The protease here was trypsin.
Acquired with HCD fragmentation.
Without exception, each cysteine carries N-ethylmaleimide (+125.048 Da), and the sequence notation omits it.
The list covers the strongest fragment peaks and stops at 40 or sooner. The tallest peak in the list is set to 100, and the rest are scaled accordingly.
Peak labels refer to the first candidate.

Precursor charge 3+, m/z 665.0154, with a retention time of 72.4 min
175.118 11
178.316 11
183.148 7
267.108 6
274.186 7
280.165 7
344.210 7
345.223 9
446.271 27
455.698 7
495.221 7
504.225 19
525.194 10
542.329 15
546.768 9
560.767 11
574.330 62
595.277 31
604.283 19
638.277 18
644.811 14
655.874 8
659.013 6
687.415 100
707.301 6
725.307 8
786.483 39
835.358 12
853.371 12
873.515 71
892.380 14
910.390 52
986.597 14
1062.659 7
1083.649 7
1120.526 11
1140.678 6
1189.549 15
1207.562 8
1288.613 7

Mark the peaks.
175.118	y1
274.186	y2
345.223	y3
446.271	y4
574.330	y5
687.415	y6
344.210	y6^2+
786.483	y7
873.515	y8
986.597	y9
1083.649	y10
542.329	y10^2+
1140.678	y11
525.194	b4
638.277	b5
725.307	b6
853.371	b7
910.390	b8
455.698	b8^2+
504.225	b9^2+
1120.526	b10
560.767	b10^2+
1207.562	b11
604.283	b11^2+
707.301	b6-18
835.358	b7-18
892.380	b8-18
495.221	b9-18^2+
1189.549	b11-18
595.277	b11-18^2+
1288.613	b12-18
644.811	b12-18^2+
659.013	prec-18^3+
267.108	int(EH)

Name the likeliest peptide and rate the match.
EEHEISQGPLSVLQTAVR [secure]

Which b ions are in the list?
b4, b5, b6, b7, b8, b9, b10 and b11.

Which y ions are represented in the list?
y1, y2, y3, y4, y5, y6, y7, y8, y9, y10 and y11.